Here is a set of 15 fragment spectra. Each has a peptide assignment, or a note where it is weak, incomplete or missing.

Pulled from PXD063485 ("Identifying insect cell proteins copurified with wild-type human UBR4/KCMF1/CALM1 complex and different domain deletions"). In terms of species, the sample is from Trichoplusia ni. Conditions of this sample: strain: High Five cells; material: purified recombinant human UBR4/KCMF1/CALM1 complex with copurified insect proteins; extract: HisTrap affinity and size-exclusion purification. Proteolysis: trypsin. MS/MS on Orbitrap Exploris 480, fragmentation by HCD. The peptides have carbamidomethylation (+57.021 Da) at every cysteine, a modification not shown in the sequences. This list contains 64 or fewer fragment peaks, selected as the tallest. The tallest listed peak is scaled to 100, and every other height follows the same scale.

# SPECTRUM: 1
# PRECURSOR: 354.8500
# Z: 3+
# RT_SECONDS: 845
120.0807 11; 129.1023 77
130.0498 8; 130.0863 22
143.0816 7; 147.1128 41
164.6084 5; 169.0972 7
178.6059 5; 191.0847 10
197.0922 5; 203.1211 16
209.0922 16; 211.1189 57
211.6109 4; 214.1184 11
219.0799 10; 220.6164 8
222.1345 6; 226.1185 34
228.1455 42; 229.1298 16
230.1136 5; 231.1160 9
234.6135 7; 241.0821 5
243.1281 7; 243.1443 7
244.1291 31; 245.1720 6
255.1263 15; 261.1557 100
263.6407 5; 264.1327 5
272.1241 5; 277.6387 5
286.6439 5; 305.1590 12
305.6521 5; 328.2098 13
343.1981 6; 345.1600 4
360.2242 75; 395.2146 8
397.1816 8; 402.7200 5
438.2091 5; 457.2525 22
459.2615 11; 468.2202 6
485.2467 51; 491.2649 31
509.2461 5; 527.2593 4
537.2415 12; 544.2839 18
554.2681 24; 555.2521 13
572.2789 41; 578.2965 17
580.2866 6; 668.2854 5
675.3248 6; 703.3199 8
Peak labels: y1-H2O = 129.10; y1-NH3 = 130.09; y1 = 147.11; b3 2+ = 178.61; int(SM-CO) = 191.08; int(MV-CO) = 203.12; b2-NH3 = 211.12; int(VN) = 214.12; int(SM) = 219.08; b2 = 228.15; int(MV) = 231.12; b4-NH3 2+ = 234.61; b4 2+ = 243.13; y2-H2O = 243.14; y2-NH3 = 244.13; y2 = 261.16; b5-H2O 2+ = 277.64; b5 2+ = 286.64; a3 = 328.21; y3-NH3 = 343.20; int(MVN) = 345.16; y3 = 360.22; a4 = 457.25; b4-NH3 = 468.22; b4 = 485.25; y4 = 491.26; a5 = 544.28; b5-H2O = 554.27; b5-NH3 = 555.25; b5 = 572.28; y5 = 578.30; a6 = 675.32; b6 = 703.32
Peptide matches:
  ARQESMVNK (high, 99%)
PTMs: none; Molecular formula: C42H75N15O15S; Bond coverage: 7 of 8; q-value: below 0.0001; Order not fixed by the main ion series: A1-R2

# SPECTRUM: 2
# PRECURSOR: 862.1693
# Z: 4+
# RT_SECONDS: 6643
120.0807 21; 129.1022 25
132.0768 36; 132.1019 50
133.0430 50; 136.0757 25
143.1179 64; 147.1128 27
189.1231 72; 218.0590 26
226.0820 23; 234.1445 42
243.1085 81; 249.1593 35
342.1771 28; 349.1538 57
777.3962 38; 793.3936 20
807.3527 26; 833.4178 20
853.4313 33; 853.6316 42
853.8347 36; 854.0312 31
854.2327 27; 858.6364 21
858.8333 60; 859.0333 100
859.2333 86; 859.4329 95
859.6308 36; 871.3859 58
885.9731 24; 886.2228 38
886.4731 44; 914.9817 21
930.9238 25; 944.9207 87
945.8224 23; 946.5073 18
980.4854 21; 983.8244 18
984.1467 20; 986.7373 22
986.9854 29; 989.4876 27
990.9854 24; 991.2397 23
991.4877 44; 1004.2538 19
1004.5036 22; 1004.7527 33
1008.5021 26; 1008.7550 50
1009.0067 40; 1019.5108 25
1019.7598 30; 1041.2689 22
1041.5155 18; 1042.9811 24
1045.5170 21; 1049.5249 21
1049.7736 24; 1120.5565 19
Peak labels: immonium F = 120.08; y1 = 132.10; immonium C(cam) = 133.04; y2 = 189.12; b2-NH3 = 226.08; b2 = 243.11; b3 = 342.18; y3 = 349.15; b13 2+ = 807.35; b14 2+ = 871.39; b15 2+ = 944.92; b25 3+ = 989.49; b17 2+ = 1042.98; y10 = 1120.56
Peptide matches:
  NQVGEENWRHFTDQFPVQLNVRLSAMCGI (fairly high, 90%)
PTMs: only the fixed ones; Molecular formula: C150H229N45O45S2; Bond coverage: 11 of 28; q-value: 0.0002; Order not fixed by the main ion series: N1-Q2, G4-D13, P16-V17, Q18-L19, N20-A25

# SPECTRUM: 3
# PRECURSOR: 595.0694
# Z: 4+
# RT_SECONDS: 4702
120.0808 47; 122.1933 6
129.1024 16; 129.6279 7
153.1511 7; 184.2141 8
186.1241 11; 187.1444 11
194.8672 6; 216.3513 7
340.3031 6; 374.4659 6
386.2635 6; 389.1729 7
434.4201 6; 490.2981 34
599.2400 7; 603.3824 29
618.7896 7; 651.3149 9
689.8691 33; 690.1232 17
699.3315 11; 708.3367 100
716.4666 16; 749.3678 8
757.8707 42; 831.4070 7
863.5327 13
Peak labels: immonium F = 120.08; y1-H2O = 129.10; int(GK) = 186.12; y5 = 490.30; b6 = 599.24; y6 = 603.38; b12 2+ = 651.31; b13-H2O 2+ = 699.33; b13 2+ = 708.34; y7 = 716.47; b14 2+ = 757.87; b15 2+ = 831.41; y8 = 863.53
Peptide matches:
  DSTGHTFATRLNNVFIIGKGTK (fairly high, 90%)
PTMs: none; Molecular formula: C105H169N31O32; Bond coverage: 7 of 21; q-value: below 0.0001; Order not fixed by the main ion series: D1-T6, F7-N12, G18-K22

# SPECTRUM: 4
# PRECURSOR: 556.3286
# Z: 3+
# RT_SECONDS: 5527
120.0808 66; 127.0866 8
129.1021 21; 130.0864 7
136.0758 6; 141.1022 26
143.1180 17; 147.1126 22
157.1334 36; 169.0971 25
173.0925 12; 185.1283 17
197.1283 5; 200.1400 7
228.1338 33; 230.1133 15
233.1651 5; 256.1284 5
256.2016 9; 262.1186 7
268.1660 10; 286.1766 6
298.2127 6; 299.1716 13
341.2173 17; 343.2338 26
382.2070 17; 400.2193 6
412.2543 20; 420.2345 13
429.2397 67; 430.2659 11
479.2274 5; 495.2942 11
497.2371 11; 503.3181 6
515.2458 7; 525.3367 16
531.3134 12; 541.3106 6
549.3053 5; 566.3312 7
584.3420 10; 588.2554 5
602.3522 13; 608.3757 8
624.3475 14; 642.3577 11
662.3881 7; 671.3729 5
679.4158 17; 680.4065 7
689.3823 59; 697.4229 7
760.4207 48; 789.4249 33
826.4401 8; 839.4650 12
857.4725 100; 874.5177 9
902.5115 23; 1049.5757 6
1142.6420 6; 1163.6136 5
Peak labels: y1-H2O = 129.10; y1-NH3 = 130.09; int(PA-CO) = 141.10; y1 = 147.11; a2 = 157.13; int(PA) = 169.10; int(AT) = 173.09; b2 = 185.13; int(PV) = 197.13; int(IN-CO) = 200.14; int(IN) = 228.13; int(ASA) = 230.11; int(PAS) = 256.13; int(LAT-H2O) = 268.17; int(LAT) = 286.18; b3 = 298.21; int(NLA) = 299.17; int(IIN) = 341.22; y3 = 343.23; int(NLAT) = 400.22; b4 = 412.25; y9-H2O 2+ = 420.23; y9 2+ = 429.24; y4 = 430.27; int(PASATS) = 515.25; b5 = 525.34; y5 = 531.31; y6-H2O = 584.34; y6 = 602.35; y7-H2O = 671.37; b7-H2O = 679.42; y7 = 689.38; b7 = 697.42; y8 = 760.42; y9-H2O = 839.47; y9 = 857.47; y12 = 1142.64
Peptide matches:
  AIINLATIPASATSPVK (high, 99%)
PTMs: none; Molecular formula: C75H131N19O23; Bond coverage: 13 of 16; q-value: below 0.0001; Order not fixed by the main ion series: A1-I2, A6-T7, P15-V16

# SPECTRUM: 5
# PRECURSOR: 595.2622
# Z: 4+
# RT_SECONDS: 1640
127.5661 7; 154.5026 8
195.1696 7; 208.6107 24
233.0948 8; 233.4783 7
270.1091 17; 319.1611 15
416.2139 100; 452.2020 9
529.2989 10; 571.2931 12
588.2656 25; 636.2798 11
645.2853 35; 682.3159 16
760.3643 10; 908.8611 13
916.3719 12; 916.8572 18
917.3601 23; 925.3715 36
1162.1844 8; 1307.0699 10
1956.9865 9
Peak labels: y4 2+ = 208.61; a2 = 233.09; int(PGD) = 270.11; y3 = 319.16; y4 = 416.21; y5 = 529.30; b10 2+ = 588.27; b11-H2O 2+ = 636.28; b11 2+ = 645.29; b16-H2O 2+ = 916.37; b16-NH3 2+ = 916.86; b16-NH3 2+ isotope = 917.36; b16 2+ = 925.37
Peptide matches:
  EMDGRRQSSQNTNDDDIPGDK (fairly high, 90%)
PTMs: none; Molecular formula: C91H148N32O41S; Bond coverage: 5 of 20; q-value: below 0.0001; Order not fixed by the main ion series: E1-Q10, T12-D16, G19-K21

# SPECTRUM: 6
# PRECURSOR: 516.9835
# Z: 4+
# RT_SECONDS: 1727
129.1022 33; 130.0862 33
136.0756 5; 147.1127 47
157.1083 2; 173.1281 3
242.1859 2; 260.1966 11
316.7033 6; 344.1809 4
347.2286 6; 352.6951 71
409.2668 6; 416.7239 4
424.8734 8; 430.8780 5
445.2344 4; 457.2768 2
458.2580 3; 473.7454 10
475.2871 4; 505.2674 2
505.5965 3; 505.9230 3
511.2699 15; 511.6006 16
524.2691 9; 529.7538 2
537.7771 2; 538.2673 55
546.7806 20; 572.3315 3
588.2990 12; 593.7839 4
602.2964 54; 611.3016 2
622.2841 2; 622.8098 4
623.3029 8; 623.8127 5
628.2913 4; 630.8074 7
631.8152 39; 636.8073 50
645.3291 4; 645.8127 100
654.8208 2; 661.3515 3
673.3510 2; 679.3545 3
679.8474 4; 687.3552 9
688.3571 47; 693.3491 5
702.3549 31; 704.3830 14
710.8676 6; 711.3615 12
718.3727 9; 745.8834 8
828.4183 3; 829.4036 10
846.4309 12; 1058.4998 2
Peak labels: y1-H2O = 129.10; y1-NH3 = 130.09; y1 = 147.11; y5 = 622.28; b11 2+ = 628.29
Peptide matches:
  DKHDPPPPPCNSTVDCTK (low, 60%)
  DNPTTDNDISTDDVSQSIK (very low, 15%)
  other (very low, 25%)

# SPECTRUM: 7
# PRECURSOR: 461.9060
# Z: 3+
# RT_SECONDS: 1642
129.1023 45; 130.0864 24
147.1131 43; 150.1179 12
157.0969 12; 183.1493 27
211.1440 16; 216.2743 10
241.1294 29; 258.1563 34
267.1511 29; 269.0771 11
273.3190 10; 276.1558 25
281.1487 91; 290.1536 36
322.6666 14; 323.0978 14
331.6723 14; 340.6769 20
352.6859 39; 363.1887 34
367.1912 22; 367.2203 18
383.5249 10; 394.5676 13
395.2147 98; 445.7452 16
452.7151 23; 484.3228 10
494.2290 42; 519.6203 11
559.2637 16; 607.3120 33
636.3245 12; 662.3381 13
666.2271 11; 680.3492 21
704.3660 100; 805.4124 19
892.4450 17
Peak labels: y1-H2O = 129.10; y1-NH3 = 130.09; y1 = 147.11; int(PL-CO) = 183.15; int(PL) = 211.14; b2-NH3 = 241.13; b2 = 258.16; y2 = 276.16; b5-H2O 2+ = 281.15; b5 2+ = 290.15; b6-H2O 2+ = 331.67; b6 2+ = 340.68; y6 2+ = 352.69; y3 = 363.19; a3 = 367.22; b3 = 395.21; b8 2+ = 445.75; y4 = 494.23; y5 = 607.31; b6-H2O = 662.34; b6 = 680.35; y6 = 704.37; y7 = 805.41; y8 = 892.45
Peptide matches:
  TRHPSTPLMSEK (high, 99%)
PTMs: none; Molecular formula: C58H98N18O19S; Bond coverage: 10 of 11; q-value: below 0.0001; Order not fixed by the main ion series: T1-R2

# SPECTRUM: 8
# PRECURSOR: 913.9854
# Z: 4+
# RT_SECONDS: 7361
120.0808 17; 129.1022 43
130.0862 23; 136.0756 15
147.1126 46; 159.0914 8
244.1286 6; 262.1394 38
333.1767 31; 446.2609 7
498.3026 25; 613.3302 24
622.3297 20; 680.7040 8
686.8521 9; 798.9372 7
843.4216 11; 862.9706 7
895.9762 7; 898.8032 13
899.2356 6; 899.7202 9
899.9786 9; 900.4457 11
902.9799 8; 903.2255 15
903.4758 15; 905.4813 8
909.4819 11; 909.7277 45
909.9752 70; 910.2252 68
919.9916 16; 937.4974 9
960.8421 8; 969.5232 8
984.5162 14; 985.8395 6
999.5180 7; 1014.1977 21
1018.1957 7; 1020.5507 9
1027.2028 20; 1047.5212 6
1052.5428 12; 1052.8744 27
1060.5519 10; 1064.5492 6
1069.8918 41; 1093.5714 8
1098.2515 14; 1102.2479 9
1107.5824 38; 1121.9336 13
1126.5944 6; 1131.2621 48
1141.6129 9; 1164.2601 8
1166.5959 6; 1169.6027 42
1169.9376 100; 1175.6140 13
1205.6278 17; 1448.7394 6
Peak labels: y1-H2O = 129.10; y1-NH3 = 130.09; y1 = 147.11; immonium W = 159.09; y2-H2O = 244.13; y2 = 262.14; y3 = 333.18; y4 = 446.26; b4 = 498.30; b5 = 613.33; y10 2+ = 622.33; y11 2+ = 686.85; b14 2+ = 798.94; b7 = 843.42; b15 2+ = 862.97; b23 3+ = 898.80; b8 = 900.45; parent-H2O 4+ = 909.48; parent-NH3 4+ = 909.73; parent-NH3 4+ isotope = 909.98; parent-NH3 4+ 2nd isotope = 910.23; b16 2+ = 919.99; y24 3+ = 937.50; b24 3+ = 960.84; b17 2+ = 969.52; b25 3+ = 984.52; b9 = 999.52; y26 3+ = 1014.20; b26 3+ = 1027.20; y27 3+ = 1052.54; y27 3+ isotope = 1052.87; b27 3+ = 1069.89; b28 3+ = 1107.58; b29 3+ = 1131.26; b30 3+ = 1169.60; b30 3+ isotope = 1169.94; b21 2+ = 1205.63
Peptide matches:
  RIIDDTEGVLSRLQQNVTLEEQRWAQQLADK (high, 99%)
PTMs: none; Molecular formula: C156H258N48O53; Bond coverage: 19 of 30; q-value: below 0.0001; Order not fixed by the main ion series: R1-D4, T6-E7, L10-Q14, T18-E20, Q22-R23

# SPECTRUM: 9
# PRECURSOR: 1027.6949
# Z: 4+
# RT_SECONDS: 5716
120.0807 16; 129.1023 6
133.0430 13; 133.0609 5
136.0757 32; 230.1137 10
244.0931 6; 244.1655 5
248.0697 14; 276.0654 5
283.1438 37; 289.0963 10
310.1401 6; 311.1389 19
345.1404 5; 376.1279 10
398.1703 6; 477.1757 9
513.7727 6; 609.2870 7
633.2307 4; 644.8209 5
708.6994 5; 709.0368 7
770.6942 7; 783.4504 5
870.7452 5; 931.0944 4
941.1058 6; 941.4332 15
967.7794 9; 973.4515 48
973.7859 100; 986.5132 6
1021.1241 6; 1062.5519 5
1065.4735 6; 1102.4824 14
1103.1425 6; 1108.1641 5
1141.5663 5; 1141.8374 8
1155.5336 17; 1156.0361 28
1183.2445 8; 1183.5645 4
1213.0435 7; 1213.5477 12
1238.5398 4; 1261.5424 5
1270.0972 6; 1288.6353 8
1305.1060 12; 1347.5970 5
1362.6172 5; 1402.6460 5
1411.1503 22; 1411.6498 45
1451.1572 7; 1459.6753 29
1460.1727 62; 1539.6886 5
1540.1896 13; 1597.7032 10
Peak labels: immonium F = 120.08; y1-H2O = 129.10; immonium C(cam) = 133.04; immonium Y = 136.08; a2 = 283.14; int(PPD) = 310.14; b2 = 311.14; int(TQD) = 345.14; int(SCQ) = 376.13; b3 = 398.17; int(SCQT) = 477.18; y8 2+ = 513.77; int(PPDAID) = 609.29; y10 2+ = 644.82; y18 3+ = 770.69; y6 = 783.45; y23 3+ = 941.11; y23 3+ isotope = 941.43; y24 3+ = 973.45; y24 3+ isotope = 973.79; y9 = 1141.57; y18 2+ = 1155.53; y18 2+ isotope = 1156.04; y19 2+ = 1213.04; y19 2+ isotope = 1213.55; y10 = 1288.64; y21 2+ = 1305.11; y22 2+ = 1362.62; y23-NH3 2+ = 1402.65; y23 2+ = 1411.15; y23 2+ isotope = 1411.65; y24-NH3 2+ = 1451.16; y24 2+ = 1459.68; y24 2+ isotope = 1460.17; y25 2+ = 1539.69; y25 2+ isotope = 1540.19
Peptide matches:
  YFSCQTQDCPPDAIDFRTEQCAEFDNELFRGYK (fairly high, 90%)
PTMs: only the fixed ones; Molecular formula: C178H255N47O60S3; Bond coverage: 13 of 32; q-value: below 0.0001; Order not fixed by the main ion series: Y1-F2, C4-D8, A13-I14, F16-E23, N26-E27, L28-K33

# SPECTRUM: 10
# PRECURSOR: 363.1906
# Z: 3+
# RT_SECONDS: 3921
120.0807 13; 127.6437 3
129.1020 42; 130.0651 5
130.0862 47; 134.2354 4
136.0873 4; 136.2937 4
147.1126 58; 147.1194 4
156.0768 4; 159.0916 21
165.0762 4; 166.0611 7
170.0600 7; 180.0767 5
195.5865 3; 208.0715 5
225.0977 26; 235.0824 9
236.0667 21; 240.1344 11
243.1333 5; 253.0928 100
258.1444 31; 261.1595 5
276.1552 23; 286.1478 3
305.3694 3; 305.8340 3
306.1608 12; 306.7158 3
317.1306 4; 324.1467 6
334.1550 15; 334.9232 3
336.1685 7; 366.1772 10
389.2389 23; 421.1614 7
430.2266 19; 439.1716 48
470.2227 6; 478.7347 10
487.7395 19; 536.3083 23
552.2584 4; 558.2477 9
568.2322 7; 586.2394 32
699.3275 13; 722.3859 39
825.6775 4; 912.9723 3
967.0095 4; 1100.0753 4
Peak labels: immonium F = 120.08; y1-H2O = 129.10; y1-NH3 = 130.09; y1 = 147.11; immonium W = 159.09; int(DH-CO) = 225.10; int(LE) = 243.13; int(DH) = 253.09; y2-H2O = 258.14; int(FL) = 261.16; y2 = 276.16; int(WF-CO) = 306.16; int(HW) = 324.15; int(WF) = 334.16; b3 = 366.18; y3 = 389.24; y6 2+ = 430.23; int(DHW) = 439.17; y7-H2O 2+ = 478.73; y7 2+ = 487.74; y4 = 536.31; b4 = 552.26; int(DHWF) = 586.24; b5 = 699.33; y5 = 722.39
Peptide matches:
  IDHWFLEK (high, 99%)
PTMs: none; Molecular formula: C53H74N12O13; Bond coverage: 7 of 7; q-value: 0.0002; Order not fixed by the main ion series: none

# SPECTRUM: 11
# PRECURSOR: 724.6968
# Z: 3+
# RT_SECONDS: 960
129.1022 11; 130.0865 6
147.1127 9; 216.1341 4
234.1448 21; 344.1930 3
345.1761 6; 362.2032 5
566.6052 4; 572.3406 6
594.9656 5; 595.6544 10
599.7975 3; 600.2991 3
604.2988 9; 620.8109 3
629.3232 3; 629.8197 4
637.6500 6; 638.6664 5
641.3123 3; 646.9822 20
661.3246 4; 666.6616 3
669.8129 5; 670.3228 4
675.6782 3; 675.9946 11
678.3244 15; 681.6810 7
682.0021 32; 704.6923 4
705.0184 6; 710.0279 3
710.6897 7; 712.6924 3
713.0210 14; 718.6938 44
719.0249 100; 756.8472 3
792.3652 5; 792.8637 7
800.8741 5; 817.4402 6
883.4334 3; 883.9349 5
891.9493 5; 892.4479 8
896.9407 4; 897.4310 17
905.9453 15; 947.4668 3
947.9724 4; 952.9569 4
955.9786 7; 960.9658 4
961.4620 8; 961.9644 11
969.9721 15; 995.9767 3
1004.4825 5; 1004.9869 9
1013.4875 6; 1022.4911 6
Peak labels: y1-H2O = 129.10; y1-NH3 = 130.09; y1 = 147.11; y2-H2O = 216.13; y2 = 234.14; y3-H2O = 344.19; y3-NH3 = 345.18; y3 = 362.20; y5 = 572.34; y15 3+ = 595.65; y11-NH3 2+ = 600.30; b9 2+ = 620.81; y16 3+ = 638.67; b10-NH3 2+ = 669.81; b10 2+ = 678.32; y17 3+ = 681.68; parent-H2O 3+ = 718.69; parent-NH3 3+ = 719.02; b12-NH3 2+ = 756.85; b13-NH3 2+ = 792.37; b13-NH3 2+ isotope = 792.86; b13 2+ = 800.87; y8 = 817.44; b15-H2O 2+ = 896.94; b15-NH3 2+ = 897.43; b15 2+ = 905.95; b16-H2O 2+ = 960.97; b16-NH3 2+ = 961.46; b16-NH3 2+ isotope = 961.96; b16 2+ = 969.97; b17-H2O 2+ = 1004.48; b17-H2O 2+ isotope = 1004.99; b17 2+ = 1013.49
Peptide matches:
  EEEQRRQQRDSSAPLQSK (fairly high, 90%)
PTMs: none; Molecular formula: C86H146N32O34; Bond coverage: 9 of 17; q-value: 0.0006; Order not fixed by the main ion series: Q4-R9, S11-A13, P14-L15

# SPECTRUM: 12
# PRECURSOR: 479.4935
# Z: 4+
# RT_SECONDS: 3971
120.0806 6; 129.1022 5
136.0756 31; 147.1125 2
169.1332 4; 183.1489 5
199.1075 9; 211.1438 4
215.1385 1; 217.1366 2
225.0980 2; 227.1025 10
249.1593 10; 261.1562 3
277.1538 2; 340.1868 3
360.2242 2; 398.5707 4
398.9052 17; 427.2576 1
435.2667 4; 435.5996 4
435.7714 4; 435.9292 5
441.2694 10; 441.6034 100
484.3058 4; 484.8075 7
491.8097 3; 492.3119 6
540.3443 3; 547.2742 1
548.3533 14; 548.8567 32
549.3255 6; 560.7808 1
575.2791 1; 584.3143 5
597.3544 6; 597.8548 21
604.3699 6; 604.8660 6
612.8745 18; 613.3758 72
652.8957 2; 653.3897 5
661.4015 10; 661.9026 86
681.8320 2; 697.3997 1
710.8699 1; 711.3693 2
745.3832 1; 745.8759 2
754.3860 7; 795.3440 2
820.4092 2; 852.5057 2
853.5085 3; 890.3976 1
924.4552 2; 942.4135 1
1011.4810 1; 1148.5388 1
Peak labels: immonium F = 120.08; y1-H2O = 129.10; immonium Y = 136.08; y1 = 147.11; a2 = 249.16; y2 = 261.16; b2 = 277.15; y3 = 360.22; y5 = 584.31; y6 = 697.40; y11 2+ = 710.87; y11 2+ isotope = 711.37; y12-H2O 2+ = 745.38; y12-NH3 2+ = 745.88; y12 2+ = 754.39
Peptide matches:
  YLMSYREQFLSHVNK (fairly high, 90%)
PTMs: none; Molecular formula: C87H131N23O24S; Bond coverage: 8 of 14; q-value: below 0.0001; Order not fixed by the main ion series: Y1-L2, Y5-F9, S11-H12

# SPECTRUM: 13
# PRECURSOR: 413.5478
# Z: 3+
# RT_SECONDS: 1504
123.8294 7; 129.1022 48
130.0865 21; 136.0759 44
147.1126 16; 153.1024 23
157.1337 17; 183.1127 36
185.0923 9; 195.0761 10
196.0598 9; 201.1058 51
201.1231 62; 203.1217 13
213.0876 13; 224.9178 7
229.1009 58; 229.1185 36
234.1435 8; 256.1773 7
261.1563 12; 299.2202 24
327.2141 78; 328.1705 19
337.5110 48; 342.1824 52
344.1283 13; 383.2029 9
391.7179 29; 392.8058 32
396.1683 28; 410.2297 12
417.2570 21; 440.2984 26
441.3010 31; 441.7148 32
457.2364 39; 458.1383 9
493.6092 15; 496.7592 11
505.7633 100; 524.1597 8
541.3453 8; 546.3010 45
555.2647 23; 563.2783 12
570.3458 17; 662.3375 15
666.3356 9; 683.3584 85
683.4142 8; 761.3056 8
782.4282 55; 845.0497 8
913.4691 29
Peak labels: y1-H2O = 129.10; y1-NH3 = 130.09; y1 = 147.11; int(DP-CO) = 185.09; int(PM-CO) = 201.11; a2 = 201.12; int(DP) = 213.09; int(PM) = 229.10; b2 = 229.12; int(PMV) = 328.17; y8 3+ = 337.51; y5 2+ = 342.18; int(DPM) = 344.13; y6-NH3 2+ = 383.20; y6 2+ = 391.72; y3 = 417.26; y7 2+ = 457.24; y8-H2O 2+ = 496.76; y8 2+ = 505.76; y4 = 546.30; y9 2+ = 563.28; y5-NH3 = 666.34; y5 = 683.36; y6 = 782.43; y7 = 913.47
Peptide matches:
  LDPMVHENRK (high, 99%)
PTMs: none; Molecular formula: C52H87N17O16S; Bond coverage: 8 of 9; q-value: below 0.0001; Order not fixed by the main ion series: N8-R9

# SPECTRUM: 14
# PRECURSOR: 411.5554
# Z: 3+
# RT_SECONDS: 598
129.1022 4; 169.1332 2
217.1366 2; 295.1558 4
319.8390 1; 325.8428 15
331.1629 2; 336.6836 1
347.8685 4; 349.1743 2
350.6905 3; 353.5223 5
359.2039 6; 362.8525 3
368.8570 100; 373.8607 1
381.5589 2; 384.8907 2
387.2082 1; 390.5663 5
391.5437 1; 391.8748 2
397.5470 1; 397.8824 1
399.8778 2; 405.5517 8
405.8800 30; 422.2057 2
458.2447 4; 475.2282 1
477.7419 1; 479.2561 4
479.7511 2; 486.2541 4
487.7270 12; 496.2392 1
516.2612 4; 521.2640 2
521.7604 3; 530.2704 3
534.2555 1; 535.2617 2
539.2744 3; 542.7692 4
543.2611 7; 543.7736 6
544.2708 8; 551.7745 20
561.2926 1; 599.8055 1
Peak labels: y1-H2O = 129.10; a2 = 217.14; b5 2+ = 336.68; y5-NH3 2+ = 350.69; y5 2+ = 359.20; y8 3+ = 373.86; parent-H2O 3+ = 405.55; parent-NH3 3+ = 405.88; b7 2+ = 479.26; y7-NH3 2+ = 486.25; b4 = 516.26; b8-NH3 2+ = 535.26; b8 2+ = 543.77; y4-NH3 = 544.27; y8-NH3 2+ = 551.77; y4 = 561.29
Peptide matches:
  IMRDREREK (high, 99%)
PTMs: none; Molecular formula: C49H89N19O16S; Bond coverage: 5 of 8; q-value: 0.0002; Order not fixed by the main ion series: M2-D4, E6-R7

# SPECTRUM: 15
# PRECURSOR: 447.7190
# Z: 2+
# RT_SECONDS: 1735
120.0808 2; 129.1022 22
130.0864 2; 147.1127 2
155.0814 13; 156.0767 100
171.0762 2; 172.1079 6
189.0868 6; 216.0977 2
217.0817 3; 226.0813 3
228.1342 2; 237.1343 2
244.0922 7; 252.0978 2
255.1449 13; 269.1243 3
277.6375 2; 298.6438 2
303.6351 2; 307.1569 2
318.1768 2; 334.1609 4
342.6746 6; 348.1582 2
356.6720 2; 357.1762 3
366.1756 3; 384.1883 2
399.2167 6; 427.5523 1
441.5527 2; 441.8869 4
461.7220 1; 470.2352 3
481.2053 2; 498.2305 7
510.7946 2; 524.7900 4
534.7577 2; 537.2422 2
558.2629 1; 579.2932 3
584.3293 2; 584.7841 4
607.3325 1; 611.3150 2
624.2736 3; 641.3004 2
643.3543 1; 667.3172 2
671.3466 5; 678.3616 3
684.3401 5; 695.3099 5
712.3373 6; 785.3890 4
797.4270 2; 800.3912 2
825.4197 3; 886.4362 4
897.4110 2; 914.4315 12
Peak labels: immonium F = 120.08; y1-H2O = 129.10; y1-NH3 = 130.09; y1 = 147.11; a2 = 189.09; b2 = 217.08; y3 = 318.18; y5 = 579.29; y6 = 678.36
Peptide matches:
  SEVNFNGK (fairly high, 90%)
PTMs: none; Molecular formula: C38H59N11O14; Bond coverage: 4 of 7; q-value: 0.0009; Order not fixed by the main ion series: S1-E2, N4-F5, N6-G7